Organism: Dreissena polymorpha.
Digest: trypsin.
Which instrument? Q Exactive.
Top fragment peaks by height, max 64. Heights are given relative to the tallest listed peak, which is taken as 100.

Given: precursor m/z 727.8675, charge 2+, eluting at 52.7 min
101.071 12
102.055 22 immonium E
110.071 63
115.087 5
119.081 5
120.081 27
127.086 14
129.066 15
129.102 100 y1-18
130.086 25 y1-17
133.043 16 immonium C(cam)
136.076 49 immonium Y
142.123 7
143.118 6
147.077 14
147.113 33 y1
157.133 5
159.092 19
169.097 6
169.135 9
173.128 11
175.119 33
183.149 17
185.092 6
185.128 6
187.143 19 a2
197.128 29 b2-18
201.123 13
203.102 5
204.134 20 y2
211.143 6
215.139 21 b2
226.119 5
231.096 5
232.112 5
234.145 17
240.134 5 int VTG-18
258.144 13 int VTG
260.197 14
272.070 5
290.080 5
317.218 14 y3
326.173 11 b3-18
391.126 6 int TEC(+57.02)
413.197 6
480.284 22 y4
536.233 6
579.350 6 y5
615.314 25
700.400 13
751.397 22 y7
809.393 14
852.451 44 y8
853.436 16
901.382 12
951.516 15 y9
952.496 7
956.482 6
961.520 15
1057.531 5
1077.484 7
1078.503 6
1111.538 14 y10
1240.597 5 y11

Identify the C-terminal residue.
The residue is lysine (K).

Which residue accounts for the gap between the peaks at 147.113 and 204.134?
They sit 57.021 apart, and that matches glycine (G) (residue mass 57.021).

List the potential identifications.
ITEC(+57.02)VTGDVYLGK
Confidence: fairly high
Competing matches: n/a

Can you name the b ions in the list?
b2.

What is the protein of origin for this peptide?
CYTH domain-containing protein (DPMN_175739, A0A9D4E7V0), residues 149 to 161.

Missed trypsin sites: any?
Missed cleavages: none.

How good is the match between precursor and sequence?
+5.6 ppm, based on a calculated m/z of 727.8634.